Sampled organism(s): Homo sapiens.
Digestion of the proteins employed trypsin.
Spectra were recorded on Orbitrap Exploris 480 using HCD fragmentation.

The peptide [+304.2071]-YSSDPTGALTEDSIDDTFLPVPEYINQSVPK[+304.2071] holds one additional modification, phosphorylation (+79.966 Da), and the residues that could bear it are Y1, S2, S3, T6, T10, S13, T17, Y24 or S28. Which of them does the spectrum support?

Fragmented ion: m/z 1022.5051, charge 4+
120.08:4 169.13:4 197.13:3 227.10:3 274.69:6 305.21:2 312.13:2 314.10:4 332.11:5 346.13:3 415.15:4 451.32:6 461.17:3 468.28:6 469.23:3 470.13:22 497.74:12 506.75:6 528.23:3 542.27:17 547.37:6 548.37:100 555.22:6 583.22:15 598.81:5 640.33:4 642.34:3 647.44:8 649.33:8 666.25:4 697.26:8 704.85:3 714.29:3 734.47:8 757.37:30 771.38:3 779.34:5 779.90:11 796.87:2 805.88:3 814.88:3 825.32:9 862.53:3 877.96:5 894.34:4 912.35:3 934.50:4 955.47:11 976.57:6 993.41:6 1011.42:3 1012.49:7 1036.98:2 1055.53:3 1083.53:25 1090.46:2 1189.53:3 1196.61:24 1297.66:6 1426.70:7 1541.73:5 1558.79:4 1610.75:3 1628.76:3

Y24 carries the modification: [+304.2071]-YSSDPTGALTEDSIDDTFLPVPEY[+79.9663]INQSVPK[+304.2071]. A fit to y4 at 734.47, y5 at 862.53 and y6 at 976.57 is obtained with Y24 and not with S28. On the basis of y10 2+ at 779.90, y12 2+ at 877.96 and y10 at 1558.79, the site that fits is Y24, not T17. Agreement with y10 2+ at 779.90, y12 2+ at 877.96 and y10 at 1558.79 is found for Y24 but not for S13.

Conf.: firm, 99%
Interpreted peaks:
y1 +K[+304.2071]	451.32
y2 +P	548.37
y2 2+	274.69
y3 +V	647.44
y4 +S	734.47
y5 +Q	862.53
y6 +N	976.57
y10	1558.79
y10 2+	779.90
y12 2+ +PV	877.96
y13 2+ +L	934.50
b1 +[+304.2071]-Y	468.28
b3 +SS	642.34
b4 +D	757.37
b6 +PT	955.47
b7 +G	1012.49
b8 +A	1083.53
b9 +L	1196.61
b10 +T	1297.66
b11 +E	1426.70
b12 +D	1541.73
b13 +S	1628.76
y10-NH3 2+	771.38
b13-H2O	1610.75
a8	1055.53
internal PV-CO	169.13
internal PV	197.13
internal PE	227.10
internal EDS-H2O	314.10
internal EDS	332.11
internal TED	346.13
internal PEY[+79.9663]	470.13
internal PEY[+79.9663]I	583.22
internal PVPEY[+79.9663]	666.25
internal PEY[+79.9663]IN	697.26
internal PVPEY[+79.9663]I	779.34
internal PEY[+79.9663]INQ	825.32
F immonium	120.08
intact tag	305.21